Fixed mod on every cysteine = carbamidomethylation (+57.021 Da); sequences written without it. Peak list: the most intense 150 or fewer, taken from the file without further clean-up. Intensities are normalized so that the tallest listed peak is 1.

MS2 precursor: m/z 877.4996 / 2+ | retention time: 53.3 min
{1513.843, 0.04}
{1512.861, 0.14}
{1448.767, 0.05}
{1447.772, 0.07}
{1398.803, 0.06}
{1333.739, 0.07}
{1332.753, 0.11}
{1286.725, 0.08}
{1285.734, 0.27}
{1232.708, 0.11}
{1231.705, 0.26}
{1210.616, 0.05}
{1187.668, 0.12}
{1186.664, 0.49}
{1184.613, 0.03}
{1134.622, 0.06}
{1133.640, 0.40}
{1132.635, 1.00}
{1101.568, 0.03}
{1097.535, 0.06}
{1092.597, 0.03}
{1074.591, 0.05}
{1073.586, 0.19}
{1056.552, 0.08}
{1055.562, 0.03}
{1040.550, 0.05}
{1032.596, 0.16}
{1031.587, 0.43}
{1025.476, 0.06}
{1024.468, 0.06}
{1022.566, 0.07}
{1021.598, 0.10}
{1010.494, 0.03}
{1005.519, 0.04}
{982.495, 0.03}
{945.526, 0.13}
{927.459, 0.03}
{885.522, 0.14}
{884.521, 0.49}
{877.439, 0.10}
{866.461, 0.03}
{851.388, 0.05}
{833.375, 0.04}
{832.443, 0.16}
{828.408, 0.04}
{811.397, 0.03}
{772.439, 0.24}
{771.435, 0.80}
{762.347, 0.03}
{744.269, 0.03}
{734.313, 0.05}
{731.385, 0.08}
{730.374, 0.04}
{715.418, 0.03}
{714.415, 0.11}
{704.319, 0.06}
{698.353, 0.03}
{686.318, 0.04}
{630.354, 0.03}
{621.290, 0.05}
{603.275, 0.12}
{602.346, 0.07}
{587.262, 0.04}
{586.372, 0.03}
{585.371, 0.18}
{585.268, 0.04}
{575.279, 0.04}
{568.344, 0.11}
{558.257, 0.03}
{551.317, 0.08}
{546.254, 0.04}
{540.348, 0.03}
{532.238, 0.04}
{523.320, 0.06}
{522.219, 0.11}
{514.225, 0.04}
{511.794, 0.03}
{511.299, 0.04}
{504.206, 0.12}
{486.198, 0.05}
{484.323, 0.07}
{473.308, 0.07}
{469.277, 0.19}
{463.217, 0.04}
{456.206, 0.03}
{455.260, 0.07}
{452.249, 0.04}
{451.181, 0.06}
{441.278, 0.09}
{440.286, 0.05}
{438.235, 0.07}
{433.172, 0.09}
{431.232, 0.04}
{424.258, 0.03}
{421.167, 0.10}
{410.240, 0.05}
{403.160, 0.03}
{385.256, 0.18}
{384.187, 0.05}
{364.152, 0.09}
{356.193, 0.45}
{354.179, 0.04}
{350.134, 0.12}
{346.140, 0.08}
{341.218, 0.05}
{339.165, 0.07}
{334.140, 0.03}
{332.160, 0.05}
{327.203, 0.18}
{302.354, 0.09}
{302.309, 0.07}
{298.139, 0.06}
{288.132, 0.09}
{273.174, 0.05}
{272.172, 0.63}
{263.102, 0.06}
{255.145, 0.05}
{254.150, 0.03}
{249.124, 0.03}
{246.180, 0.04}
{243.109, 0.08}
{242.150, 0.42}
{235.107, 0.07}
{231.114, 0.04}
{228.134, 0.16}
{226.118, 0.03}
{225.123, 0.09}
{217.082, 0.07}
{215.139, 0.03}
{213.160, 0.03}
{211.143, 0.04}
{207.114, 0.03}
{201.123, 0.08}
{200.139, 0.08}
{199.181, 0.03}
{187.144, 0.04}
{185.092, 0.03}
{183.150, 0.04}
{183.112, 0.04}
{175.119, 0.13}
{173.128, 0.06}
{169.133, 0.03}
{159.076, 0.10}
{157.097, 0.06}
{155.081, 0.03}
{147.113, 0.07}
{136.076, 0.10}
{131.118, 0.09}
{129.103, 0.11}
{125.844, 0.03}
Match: LQNLVIQLTEENLVK, probability 90%
Modified residues: none
Monoisotopic mass: 1752.9985 Da
Mass error: -7.9 ppm
Intensity explained: 27%
Bonds covered: 12 of 14
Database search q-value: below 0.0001
Neutral mass: 1752.985 Da
Order not fixed by the main ion series: L1-Q2, N12-L13
Labelled peaks: y(1)-H2O at 129.103, y(1) at 147.113, b(2)-NH3 at 225.123, b(2) at 242.150, y(2) at 246.180, int(NLV) at 327.203, b(3)-NH3 at 339.165, int(VIQ) at 341.218, b(3) at 356.193, int(NLVI) at 440.286, a(4) at 441.278, b(4)-NH3 at 452.249, int(QNLV) at 455.260, b(4) at 469.277, y(4) at 473.308, a(5) at 540.348, b(5)-NH3 at 551.317, b(5) at 568.344, y(5) at 602.346, y(6) at 731.385, y(7) at 832.443, y(8) at 945.526, y(9)-H2O at 1055.562, y(9)-NH3 at 1056.552, y(9) at 1073.586, y(9) iso1 at 1074.591, y(10) at 1186.664, y(10) iso1 at 1187.668, y(11) at 1285.734, y(12) at 1398.803, y(13) at 1512.861
Another precursor seems to contribute: ASFDTVTFLGETVIPR/2 at m/z 876.96, with b(2) at 159.076, y(1) at 175.119, y(2) at 272.172, y(3) at 385.256, y(4) at 484.323, b(5) at 522.219, y(5) at 585.371, b(6) at 621.290, y(6) at 714.415, y(7) at 771.435, y(8) at 884.521, y(9) at 1031.587, y(10) at 1132.635, y(11) at 1231.705, y(12) at 1332.753, y(13) at 1447.772

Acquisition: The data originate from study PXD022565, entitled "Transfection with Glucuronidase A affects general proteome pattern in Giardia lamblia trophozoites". In terms of species, the sample is from Giardia duodenalis assemblage B. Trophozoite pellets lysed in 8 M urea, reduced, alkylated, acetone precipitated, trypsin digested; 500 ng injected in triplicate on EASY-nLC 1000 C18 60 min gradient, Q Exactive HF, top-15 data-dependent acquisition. Recorded for this sample: strain: WBC6; material: trophozoites; genotype: wild type (untransfected); medium: modified TYI-S-33. The peptides come from proteins digested with trypsin. The mass spectrometer used was Q Exactive HF, with HCD as the fragmentation method.